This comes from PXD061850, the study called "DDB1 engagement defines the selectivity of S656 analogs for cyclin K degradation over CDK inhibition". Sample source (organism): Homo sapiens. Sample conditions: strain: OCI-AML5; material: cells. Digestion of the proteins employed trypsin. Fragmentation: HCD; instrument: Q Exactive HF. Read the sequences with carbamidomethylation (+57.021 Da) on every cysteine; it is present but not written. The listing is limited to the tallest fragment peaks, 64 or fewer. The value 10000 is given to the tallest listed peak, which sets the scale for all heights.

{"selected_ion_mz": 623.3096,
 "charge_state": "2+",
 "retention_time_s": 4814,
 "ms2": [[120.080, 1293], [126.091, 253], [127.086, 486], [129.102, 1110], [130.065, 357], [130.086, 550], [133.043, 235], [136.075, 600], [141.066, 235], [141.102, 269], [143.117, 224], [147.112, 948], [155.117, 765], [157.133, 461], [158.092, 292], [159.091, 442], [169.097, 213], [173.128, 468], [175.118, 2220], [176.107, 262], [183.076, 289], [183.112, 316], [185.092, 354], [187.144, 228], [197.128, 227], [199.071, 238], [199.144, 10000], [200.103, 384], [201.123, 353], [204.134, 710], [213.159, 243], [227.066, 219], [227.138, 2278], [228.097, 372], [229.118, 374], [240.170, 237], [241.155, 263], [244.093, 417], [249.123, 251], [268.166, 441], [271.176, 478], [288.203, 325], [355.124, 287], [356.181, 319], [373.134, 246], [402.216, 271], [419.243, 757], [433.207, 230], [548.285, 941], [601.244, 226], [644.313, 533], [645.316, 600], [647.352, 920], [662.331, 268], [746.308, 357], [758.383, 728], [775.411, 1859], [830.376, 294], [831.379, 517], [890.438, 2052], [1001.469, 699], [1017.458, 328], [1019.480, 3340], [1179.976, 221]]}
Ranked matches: {"(+26.02)-SLEDQVEMLR": 0.75}
Neutral mass: 1244.605 Da
Matched peaks:
* 158.092 = y1-NH3
* 175.118 = y1
* 199.144 = a2
* 201.123 = internal-VE-CO
* 227.138 = b2
* 229.118 = internal-VE
* 244.093 = internal-DQ
* 271.176 = y2-NH3
* 288.203 = y2
* 355.124 = internal-EDQ-H2O
* 356.181 = b3
* 373.134 = internal-EDQ
* 402.216 = y3-NH3
* 419.243 = y3
* 548.285 = y4
* 647.352 = y5
* 758.383 = y6-NH3
* 775.411 = y6
* 890.438 = y7
* 1001.469 = y8-H2O
* 1019.480 = y8